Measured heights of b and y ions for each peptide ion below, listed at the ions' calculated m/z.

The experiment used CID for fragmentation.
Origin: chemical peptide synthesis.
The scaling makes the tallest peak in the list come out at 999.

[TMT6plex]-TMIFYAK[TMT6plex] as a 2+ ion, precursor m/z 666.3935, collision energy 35
{331.218, 227} b1|{376.276, 295} y1|{447.313, 318} y2|{462.258, 500} b2|{501.288, 23} y6²⁺|{575.342, 636} b3|{610.376, 545} y3|{722.411, 386} b4|{757.445, 999} y4|{870.529, 409} y5
{885.474, 272} b5|{956.511, 227} b6|{1001.569, 363} y6

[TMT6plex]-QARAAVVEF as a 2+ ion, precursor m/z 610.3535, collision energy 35
{295.129, 10} y2|{328.706, 20} b4²⁺|{358.229, 50} b1|{364.224, 60} b5²⁺|{394.197, 30} y3|{413.758, 110} b6²⁺|{429.266, 20} b2|{463.293, 270} b7²⁺|{493.266, 10} y4|{527.814, 999} b8²⁺
{564.303, 20} y5|{585.367, 30} b3|{727.441, 30} b5|{791.441, 10} y7|{826.510, 100} b6|{862.478, 50} y8|{925.578, 140} b7|{1054.621, 40} b8

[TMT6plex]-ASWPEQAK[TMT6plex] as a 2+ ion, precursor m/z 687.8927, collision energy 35
{301.207, 120} b1|{376.276, 180} y1|{388.239, 250} b2|{401.237, 30} y5²⁺|{447.313, 100} y2|{494.277, 20} y6²⁺|{574.319, 390} b3|{575.371, 240} y3|{671.371, 50} b4|{704.414, 60} y4
{800.414, 150} b5|{801.467, 999} y5|{928.473, 70} b6|{987.546, 140} y6|{999.510, 80} b7|{1074.578, 170} y7

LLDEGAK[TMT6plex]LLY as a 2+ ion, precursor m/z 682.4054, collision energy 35
{227.175, 20} b2|{295.165, 40} y2|{342.202, 20} b3|{408.249, 20} y3|{471.245, 50} b4|{478.784, 120} b7²⁺|{511.808, 30} y7²⁺|{528.266, 20} b5|{535.326, 559} b8²⁺|{569.321, 100} y8²⁺
{591.868, 999} b9²⁺|{599.304, 40} b6|{625.863, 20} y9²⁺|{765.507, 50} y4|{836.544, 20} y5|{893.566, 40} y6|{956.561, 80} b7|{1022.608, 40} y7|{1069.646, 110} b8|{1137.635, 20} y8